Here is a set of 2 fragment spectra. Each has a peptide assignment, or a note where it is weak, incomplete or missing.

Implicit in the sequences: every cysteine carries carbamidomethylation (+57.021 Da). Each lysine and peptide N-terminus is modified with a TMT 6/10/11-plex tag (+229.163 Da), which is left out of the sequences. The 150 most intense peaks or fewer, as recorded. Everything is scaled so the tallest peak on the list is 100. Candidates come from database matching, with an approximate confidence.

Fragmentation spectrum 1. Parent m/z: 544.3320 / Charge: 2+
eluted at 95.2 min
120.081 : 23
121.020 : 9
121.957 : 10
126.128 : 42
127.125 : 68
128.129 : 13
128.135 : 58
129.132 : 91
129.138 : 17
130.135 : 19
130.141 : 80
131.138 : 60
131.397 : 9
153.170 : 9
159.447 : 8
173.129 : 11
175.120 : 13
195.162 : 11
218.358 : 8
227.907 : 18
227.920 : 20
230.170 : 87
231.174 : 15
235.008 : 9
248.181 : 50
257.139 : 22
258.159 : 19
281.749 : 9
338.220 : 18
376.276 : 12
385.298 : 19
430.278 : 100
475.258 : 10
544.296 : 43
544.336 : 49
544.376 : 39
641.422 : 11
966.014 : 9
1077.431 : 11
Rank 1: no confident match

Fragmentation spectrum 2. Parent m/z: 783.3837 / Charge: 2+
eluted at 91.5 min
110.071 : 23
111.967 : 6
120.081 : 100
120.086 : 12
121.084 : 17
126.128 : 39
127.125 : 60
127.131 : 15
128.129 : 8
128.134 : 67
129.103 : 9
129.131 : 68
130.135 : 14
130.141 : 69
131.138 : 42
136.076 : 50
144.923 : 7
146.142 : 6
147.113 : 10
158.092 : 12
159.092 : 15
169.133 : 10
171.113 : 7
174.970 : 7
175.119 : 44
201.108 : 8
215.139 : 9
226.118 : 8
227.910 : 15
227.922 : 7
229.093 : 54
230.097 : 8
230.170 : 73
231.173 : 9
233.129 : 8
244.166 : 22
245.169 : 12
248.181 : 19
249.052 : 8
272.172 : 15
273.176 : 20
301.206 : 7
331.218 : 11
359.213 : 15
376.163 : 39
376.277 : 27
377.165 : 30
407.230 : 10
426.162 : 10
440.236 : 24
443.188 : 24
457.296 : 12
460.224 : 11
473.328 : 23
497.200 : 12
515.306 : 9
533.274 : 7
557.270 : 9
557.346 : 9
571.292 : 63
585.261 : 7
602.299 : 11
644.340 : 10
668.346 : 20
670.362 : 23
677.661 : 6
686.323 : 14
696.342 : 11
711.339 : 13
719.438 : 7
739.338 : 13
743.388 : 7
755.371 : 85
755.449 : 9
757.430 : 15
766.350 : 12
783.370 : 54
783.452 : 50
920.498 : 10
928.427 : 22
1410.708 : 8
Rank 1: not identified

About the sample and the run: Material from Homo sapiens was analysed. Protease used: trypsin. Fragmentation technique: HCD.